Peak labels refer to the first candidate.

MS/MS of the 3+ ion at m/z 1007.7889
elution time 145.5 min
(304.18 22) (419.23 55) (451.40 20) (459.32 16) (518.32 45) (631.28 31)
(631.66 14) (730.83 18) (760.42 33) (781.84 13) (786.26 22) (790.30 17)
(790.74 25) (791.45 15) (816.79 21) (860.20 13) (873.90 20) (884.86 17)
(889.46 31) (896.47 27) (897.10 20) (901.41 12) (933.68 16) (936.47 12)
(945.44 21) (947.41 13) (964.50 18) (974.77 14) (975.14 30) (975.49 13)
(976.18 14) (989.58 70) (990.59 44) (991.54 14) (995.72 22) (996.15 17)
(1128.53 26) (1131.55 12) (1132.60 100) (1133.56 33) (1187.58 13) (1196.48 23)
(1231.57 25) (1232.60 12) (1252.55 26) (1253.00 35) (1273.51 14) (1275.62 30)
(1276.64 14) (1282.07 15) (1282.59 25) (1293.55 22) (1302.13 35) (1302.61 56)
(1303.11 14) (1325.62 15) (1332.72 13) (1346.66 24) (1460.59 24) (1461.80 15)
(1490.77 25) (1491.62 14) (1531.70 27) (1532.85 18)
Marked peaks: y2 = 304.18 | y3 = 419.23 | b5 = 459.32 | y4 = 518.32 | y5 = 631.28 | b15++ = 730.83 | y6 = 760.42 | y14++ = 781.84 | y15++ = 816.79 | y17++ = 873.90 | y7 = 889.46 | b20-H2O++ = 936.47 | b20++ = 945.44 | y18++ = 947.41 | y19-H2O++ = 996.15 | b11 = 1128.53 | b23++ = 1131.55 | y9 = 1132.60 | y9 M+1 = 1133.56 | y10 = 1231.57 | y10 M+1 = 1232.60 | b25++ = 1253.00 | b12 = 1275.62 | b12 M+1 = 1276.64 | y24++ = 1282.07 | b26++ = 1302.13 | y25++ = 1325.62 | b13 = 1332.72 | y11 = 1346.66 | y28++ or b15 = 1460.59 | y13 = 1490.77 | y13 M+1 = 1491.62 | b16 = 1531.70 | b16 M+1 = 1532.85
Rank 1: TAQASPNTELDFGGAAGSDVDQEEIVDER (near certain, 99%)
Modifications: none; Elemental formula: C124H193N35O53; Error: -1.1 ppm; Share of listed intensity explained: 56%; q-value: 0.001; Measured neutral mass: 3020.345 Da; Order taken from the database: T1-A4, P6-D11, G17-S18, D21-Q22, E28-R29

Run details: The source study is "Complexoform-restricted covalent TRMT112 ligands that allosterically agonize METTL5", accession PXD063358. The biological material was derived from Homo sapiens. The sample: strain: Ramos; material: cells; extract: streptavidin enrichment of probe-labelled proteins (protein-directed ABPP); method: TMT multiplex, MS3, Orbitrap; multiplexed conditions: DMSO or competitors FWG-1A, FWG-1B, FWG-2A, FWG-2B (50 µM, 3 h) followed by alkyne probes FWG-3A, FWG-3B, FWG-4A, FWG-4B (10 µM, 1 h); fraction: 02. enzyme=trypsin. Fragmentation mode: CID. Fragment tolerance: 0.5 m/z.